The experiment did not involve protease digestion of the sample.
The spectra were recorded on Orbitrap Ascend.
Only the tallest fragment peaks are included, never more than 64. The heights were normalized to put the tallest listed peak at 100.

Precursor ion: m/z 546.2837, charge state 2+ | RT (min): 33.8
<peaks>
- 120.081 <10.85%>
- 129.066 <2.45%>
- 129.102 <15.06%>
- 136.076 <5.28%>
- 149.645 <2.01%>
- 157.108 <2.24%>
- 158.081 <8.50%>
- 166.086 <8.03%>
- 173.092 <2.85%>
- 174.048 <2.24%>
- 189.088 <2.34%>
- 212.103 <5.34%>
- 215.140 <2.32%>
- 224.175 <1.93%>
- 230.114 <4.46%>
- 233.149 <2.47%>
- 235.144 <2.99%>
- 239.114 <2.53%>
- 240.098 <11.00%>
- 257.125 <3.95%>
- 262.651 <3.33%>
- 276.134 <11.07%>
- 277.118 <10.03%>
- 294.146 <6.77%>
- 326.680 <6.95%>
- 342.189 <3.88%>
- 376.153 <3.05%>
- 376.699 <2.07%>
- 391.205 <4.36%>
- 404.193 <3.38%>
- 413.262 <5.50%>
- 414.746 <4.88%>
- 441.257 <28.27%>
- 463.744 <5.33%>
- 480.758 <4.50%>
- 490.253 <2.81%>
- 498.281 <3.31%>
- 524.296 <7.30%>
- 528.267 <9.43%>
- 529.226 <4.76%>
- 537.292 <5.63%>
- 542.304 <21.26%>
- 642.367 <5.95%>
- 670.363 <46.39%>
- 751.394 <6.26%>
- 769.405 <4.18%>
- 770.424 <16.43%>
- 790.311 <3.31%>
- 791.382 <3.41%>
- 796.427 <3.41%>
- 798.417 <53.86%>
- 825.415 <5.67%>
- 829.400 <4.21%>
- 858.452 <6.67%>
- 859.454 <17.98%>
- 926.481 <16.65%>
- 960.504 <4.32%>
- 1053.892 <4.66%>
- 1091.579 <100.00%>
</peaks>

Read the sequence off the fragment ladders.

Since the precursor at m/z 546.2837 has charge 2+, its neutral mass is 1090.553 Da.

With a proton (1.007) as the starting point, the b ladder from the N-terminus reads:
b(n) 342.189: +341.182 = an open gap
b(n) 441.257: +99.068 = V
b(n) 542.304: +101.047 = T
b(n) 670.363: +128.059 = Q
b(n) 798.417: +128.054 = Q
b(n) 926.481: +128.064 = Q
How far from the last b ion to MH+ minus water? 147.07 = F

These singly charged ions give only part of the sequence: <gap 341.182>VTQQQF.

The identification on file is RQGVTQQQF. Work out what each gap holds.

RQG weighs 341.181, for the gap of 341.182.
The peptide's calculated mass is 1090.552 Da.

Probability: 99%
Fragment annotation: 120.081: immonium F, 166.086: y1+, 212.103: internal TQ-H2O, 230.114: internal TQ, 257.125: internal QQ, 262.651: b5-H2O++, 276.134: y2-H2O+, 277.118: y2-NH3+, 294.146: y2+, 326.680: b6-H2O++, 342.189: b3+, 391.205: b7-NH3++, 404.193: y3-H2O+, 413.262: a4+, 441.257: b4+, 463.744: b8++, 524.296: b5-H2O+, 542.304: b5+, 642.367: a6+, 670.363: b6+, 770.424: a7+, 798.417: b7+, 926.481: b8+